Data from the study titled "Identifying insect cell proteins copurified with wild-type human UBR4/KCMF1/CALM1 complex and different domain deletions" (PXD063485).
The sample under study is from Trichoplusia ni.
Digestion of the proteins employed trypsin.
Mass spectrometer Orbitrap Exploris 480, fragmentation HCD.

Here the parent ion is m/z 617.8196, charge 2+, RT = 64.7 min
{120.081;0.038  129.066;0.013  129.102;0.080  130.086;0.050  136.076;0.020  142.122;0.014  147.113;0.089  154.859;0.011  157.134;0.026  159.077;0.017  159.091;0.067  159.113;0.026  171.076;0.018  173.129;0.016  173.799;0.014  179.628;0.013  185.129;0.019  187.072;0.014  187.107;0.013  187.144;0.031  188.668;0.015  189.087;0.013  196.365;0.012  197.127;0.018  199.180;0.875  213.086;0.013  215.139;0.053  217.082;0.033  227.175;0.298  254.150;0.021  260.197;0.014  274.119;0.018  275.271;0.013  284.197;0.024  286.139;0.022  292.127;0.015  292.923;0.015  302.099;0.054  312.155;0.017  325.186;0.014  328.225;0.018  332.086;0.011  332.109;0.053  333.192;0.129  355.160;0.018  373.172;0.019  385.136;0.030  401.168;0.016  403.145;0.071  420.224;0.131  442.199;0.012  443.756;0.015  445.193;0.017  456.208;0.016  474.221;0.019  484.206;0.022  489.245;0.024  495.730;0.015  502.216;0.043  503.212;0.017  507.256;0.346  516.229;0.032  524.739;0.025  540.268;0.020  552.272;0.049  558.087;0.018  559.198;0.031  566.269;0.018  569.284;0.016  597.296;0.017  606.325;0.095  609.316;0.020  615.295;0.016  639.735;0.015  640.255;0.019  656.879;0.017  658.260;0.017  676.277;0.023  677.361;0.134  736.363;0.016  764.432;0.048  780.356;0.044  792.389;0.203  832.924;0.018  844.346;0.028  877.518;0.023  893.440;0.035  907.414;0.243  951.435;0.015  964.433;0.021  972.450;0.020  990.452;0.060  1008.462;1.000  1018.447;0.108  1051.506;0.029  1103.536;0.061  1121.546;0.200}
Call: ILTDDAVSSWK
Estimated probability: 99%
Runners-up: nothing close
Molecular formula: C55H87N13O19; Bond coverage: 10 of 10; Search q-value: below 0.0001; Taxon: Trichoplusia ni; Order not fixed by the main ion series: none
Fragment annotation: y(1) at 147.113 | y(2) at 333.192 | y(3) at 420.224 | y(4) at 507.256 | y(5) at 606.325 | y(6) at 677.361 | y(7) at 792.389 | y(8) at 907.414 | y(9) at 1008.462 | y(10) at 1121.546 | b(2) at 227.175 | b(3) at 328.225 | y(1)-18 at 129.102 | y(1)-17 at 130.086 | y(4)-18 at 489.245 | y(9)-18 at 990.452 | y(9)-18^2+ at 495.730 | y(10)-18 at 1103.536 | y(10)-18^2+ at 552.272 | b(5)-18 at 540.268 | a(2) at 199.180 | int DA-28 at 159.077 | int VS-28 at 159.113 | int DA at 187.072 | int VS at 187.107 | int LT-28 at 187.144 | int TD-28 at 189.087 | int LT-18 at 197.127 | int LT at 215.139 | int TD at 217.082 | int SW at 274.119 | int DAV at 286.139 | int DDA at 302.099 | int TDD at 332.109 | int DAVS at 373.172 | int DDAV at 401.168 | int TDDA at 403.145 | int LTDD at 445.193 | Imm-W at 159.091